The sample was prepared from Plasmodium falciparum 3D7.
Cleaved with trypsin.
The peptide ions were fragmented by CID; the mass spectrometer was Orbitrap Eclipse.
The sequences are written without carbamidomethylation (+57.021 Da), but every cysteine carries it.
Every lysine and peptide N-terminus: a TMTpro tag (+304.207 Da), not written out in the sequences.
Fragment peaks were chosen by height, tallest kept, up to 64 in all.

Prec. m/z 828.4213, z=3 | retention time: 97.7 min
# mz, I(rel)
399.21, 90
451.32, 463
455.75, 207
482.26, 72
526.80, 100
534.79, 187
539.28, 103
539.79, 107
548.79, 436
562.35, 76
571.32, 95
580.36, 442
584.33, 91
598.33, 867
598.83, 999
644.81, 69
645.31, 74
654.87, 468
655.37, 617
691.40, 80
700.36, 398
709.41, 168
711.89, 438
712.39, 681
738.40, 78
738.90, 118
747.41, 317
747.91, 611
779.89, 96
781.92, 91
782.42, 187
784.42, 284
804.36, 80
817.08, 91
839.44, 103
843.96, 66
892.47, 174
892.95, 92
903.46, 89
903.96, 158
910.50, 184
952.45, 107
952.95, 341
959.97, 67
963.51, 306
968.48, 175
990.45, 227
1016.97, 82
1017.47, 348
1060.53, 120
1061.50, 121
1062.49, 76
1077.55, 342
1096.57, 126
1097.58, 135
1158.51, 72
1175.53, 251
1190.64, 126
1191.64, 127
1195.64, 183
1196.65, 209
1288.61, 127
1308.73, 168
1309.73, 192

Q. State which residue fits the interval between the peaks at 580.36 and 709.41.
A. The separation is 129.05, consistent with glutamate (E) at residue mass 129.04.

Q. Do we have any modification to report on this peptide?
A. Yes, record phosphorylation on S11.

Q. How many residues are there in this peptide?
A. It contains 15 residues.

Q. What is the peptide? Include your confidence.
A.
* EHEPLWVINAS[Phospho]NEEK (confident)

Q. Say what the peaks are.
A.
399.21 b4²⁺
451.32 y1
455.75 b5²⁺
482.26 y6-H3PO4²⁺
539.28 y7-H3PO4²⁺
539.79 b6-H2O²⁺
548.79 b6²⁺
562.35 y2-H2O
571.32 b2
580.36 y2
598.33 b7²⁺
598.83 b7²⁺+i
644.81 y8²⁺
645.31 y8²⁺+i
654.87 b8²⁺
655.37 b8²⁺+i
691.40 y3-H2O
700.36 b3
709.41 y3
711.89 b9²⁺
712.39 b9²⁺+i
738.40 b10-H2O²⁺
738.90 b10-NH3²⁺
747.41 b10²⁺
781.92 b11-H3PO4²⁺
903.46 b13-H3PO4²⁺
903.96 b13-H3PO4²⁺+i
910.50 b5
952.45 b13²⁺
963.51 y6-H3PO4
990.45 y5
1016.97 b14²⁺
1077.55 y7-H3PO4
1096.57 b6
1097.58 b6+i
1158.51 y7-NH3
1175.53 y7
1190.64 y8-H3PO4
1191.64 y8-H3PO4+i
1195.64 b7
1196.65 b7+i
1288.61 y8
1308.73 b8
1309.73 b8+i

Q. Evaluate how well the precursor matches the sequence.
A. Calculated m/z: 828.4203; error: +1.2 ppm.

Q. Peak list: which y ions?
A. y1, y2, y3, y5, y7 and y8.

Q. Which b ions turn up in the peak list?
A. b2, b3, b4, b5, b6, b7, b8, b9, b10, b13 and b14.